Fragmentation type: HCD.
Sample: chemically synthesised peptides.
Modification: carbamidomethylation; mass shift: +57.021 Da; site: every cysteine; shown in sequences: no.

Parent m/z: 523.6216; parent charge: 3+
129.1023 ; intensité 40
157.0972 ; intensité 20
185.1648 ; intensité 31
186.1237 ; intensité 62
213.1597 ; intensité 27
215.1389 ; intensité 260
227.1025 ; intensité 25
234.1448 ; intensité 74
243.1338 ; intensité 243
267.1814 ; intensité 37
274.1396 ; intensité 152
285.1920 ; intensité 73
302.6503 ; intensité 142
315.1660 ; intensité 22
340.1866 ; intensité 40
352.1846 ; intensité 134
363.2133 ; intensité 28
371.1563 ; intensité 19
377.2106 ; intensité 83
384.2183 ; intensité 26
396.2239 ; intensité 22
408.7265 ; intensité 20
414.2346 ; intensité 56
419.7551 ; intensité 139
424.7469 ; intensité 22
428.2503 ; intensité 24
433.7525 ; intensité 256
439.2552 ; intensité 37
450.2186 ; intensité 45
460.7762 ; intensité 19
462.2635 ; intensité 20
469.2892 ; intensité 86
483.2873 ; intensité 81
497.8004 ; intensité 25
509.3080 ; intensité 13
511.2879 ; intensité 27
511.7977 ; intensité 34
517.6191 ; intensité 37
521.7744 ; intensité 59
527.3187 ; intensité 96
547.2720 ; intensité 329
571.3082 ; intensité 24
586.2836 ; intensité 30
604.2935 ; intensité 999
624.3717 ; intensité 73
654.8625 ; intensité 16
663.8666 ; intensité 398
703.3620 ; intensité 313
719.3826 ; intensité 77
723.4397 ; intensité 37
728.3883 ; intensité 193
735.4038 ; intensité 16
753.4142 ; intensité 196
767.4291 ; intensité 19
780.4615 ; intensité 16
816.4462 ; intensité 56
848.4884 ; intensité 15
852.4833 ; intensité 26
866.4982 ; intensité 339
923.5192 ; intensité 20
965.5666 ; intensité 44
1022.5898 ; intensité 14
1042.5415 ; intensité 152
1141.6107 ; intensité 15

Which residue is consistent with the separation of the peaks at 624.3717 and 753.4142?
The spacing of 129.0425 matches glutamate (E), whose residue mass is 129.0426.

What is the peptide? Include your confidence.
LEGKVPELVGPSESK
Certainty: 99%

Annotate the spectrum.
y1-H2O 129.1023, VG internal 157.0972, LV-CO internal 185.1648, GK internal 186.1237, LV internal 213.1597, a2 215.1389, PE internal 227.1025, y2 234.1448, b2 243.1338, y5 2+ 274.1396, GKV internal 285.1920, y6 2+ 302.6503, EGK internal 315.1660, PEL internal 340.1866, y7 2+ 352.1846, GPSE internal 371.1563, b7 2+ 377.2106, y8 2+ 408.7265, EGKV internal 414.2346, b8-H2O 2+ 424.7469, b4 428.2503, b8 2+ 433.7525, VPEL internal 439.2552, y4 450.2186, b9 2+ 483.2873, b5-H2O 509.3080, b10 2+ 511.7977, parent-H2O 3+ 517.6191, y10 2+ 521.7744, b5 527.3187, y5 547.2720, y11 2+ 571.3082, y6-H2O 586.2836, y6 604.2935, b6 624.3717, y13-H2O 2+ 654.8625, y13 2+ 663.8666, y7 703.3620, y14-H2O 2+ 719.3826, y14 2+ 728.3883, b7-H2O 735.4038, b7 753.4142, y8 816.4462, b8-H2O 848.4884, b8 866.4982, b9 965.5666, b10 1022.5898, y10 1042.5415, y11 1141.6107

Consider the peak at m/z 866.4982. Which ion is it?
Ion b8 is the peak at m/z 866.4982: the first 8 residues (LEGKVPEL), charge 1+.